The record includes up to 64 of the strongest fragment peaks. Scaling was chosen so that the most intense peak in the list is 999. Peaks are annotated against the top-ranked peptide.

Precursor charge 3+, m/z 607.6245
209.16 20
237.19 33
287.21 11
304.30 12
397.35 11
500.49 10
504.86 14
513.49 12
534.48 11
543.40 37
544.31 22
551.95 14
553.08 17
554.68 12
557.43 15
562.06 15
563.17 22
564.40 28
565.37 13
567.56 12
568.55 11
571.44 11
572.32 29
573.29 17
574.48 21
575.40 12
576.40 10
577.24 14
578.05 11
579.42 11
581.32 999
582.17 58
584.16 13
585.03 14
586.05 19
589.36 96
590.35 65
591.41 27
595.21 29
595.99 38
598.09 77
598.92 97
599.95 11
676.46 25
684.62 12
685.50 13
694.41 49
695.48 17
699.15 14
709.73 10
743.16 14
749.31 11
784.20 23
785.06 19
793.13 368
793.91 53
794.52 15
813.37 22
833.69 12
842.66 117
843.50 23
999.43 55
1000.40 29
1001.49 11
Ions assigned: [(237.19, "b(2)+"), (581.32, "b(5)+"), (582.17, "b(5)+ isotope"), (694.41, "b(6)+"), (695.48, "b(6)+ isotope"), (793.13, "y(13)++"), (813.37, "y(6)+"), (842.66, "y(14)++"), (999.43, "y(8)+"), (1000.40, "y(8)+ isotope")]
Likeliest peptide: HVSEQLKGENC[+71.0371]QYSK (prob. 65%) or another sequence or form (prob. 35%)
Measured neutral mass: 1819.852 Da

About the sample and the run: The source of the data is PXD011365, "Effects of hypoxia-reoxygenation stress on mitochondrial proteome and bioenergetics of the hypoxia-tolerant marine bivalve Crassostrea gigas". The sample derives from Magallana gigas. Experimental condition: material: gill mitochondria; extract: phosphoprotein-enriched mitochondrial proteins. The proteins had been digested by trypsin. Ion dissociation was performed by CID. Fragments were measured at unit resolution, so match them within 0.5 m/z.